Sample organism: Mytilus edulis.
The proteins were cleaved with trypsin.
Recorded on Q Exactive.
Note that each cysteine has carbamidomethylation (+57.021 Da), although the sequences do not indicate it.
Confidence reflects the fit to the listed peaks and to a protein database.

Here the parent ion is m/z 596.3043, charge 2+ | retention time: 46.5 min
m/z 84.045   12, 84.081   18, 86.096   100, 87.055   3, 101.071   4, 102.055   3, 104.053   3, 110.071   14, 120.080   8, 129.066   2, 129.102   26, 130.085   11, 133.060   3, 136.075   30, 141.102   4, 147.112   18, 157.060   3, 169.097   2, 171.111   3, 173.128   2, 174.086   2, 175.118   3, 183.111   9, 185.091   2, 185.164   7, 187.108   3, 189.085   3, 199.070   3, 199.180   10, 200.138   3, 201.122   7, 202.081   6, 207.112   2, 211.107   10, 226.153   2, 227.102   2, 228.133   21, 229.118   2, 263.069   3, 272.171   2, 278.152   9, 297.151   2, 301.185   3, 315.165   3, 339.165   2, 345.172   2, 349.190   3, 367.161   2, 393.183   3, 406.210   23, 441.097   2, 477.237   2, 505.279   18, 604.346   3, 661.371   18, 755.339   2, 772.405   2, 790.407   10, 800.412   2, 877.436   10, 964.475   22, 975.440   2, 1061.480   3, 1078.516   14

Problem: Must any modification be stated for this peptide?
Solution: None.

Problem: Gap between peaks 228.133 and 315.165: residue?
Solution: The difference is 87.032, which corresponds to serine (S), residue mass 87.032.

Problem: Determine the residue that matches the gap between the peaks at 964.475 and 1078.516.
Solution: The difference is 114.041, which corresponds to asparagine (N), residue mass 114.043.

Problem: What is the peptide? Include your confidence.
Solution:
1. INSSEGVVGAMK: 99%

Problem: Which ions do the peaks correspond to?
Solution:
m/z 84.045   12 [E-H2O immonium], 84.081   18 [K-NH3 immonium], 86.096   100 [L/I immonium], 87.055   3 [N immonium], 101.071   4 [int(GA-CO)], 102.055   3 [E immonium], 104.053   3 [M immonium], 110.071   14 [?], 120.080   8 [?], 129.066   2 [int(GA)], 129.102   26 [y1-H2O+], 130.085   11 [y1-NH3+], 133.060   3 [?], 136.075   30 [?], 141.102   4 [?], 147.112   18 [y1+], 157.060   3 [?], 169.097   2 [?], 171.111   3 [?], 173.128   2 [?], 174.086   2 [int(NS-CO)], 175.118   3 [?], 183.111   9 [?], 185.091   2 [?], 185.164   7 [?], 187.108   3 [?], 189.085   3 [?], 199.070   3 [?], 199.180   10 [?], 200.138   3 [a2+], 201.122   7 [?], 202.081   6 [int(NS)], 207.112   2 [?], 211.107   10 [b2-NH3+], 226.153   2 [?], 227.102   2 [?], 228.133   21 [b2+], 229.118   2 [?], 263.069   3 [?], 272.171   2 [?], 278.152   9 [y2+], 297.151   2 [b3-H2O+], 301.185   3 [?], 315.165   3 [b3+], 339.165   2 [?], 345.172   2 [?], 349.190   3 [y3+], 367.161   2 [?], 393.183   3 [?], 406.210   23 [y4+], 441.097   2 [?], 477.237   2 [?], 505.279   18 [y5+], 604.346   3 [y6+], 661.371   18 [y7+], 755.339   2 [?], 772.405   2 [y8-H2O+], 790.407   10 [y8+], 800.412   2 [?], 877.436   10 [y9+], 964.475   22 [y10+], 975.440   2 [?], 1061.480   3 [y11-NH3+], 1078.516   14 [y11+]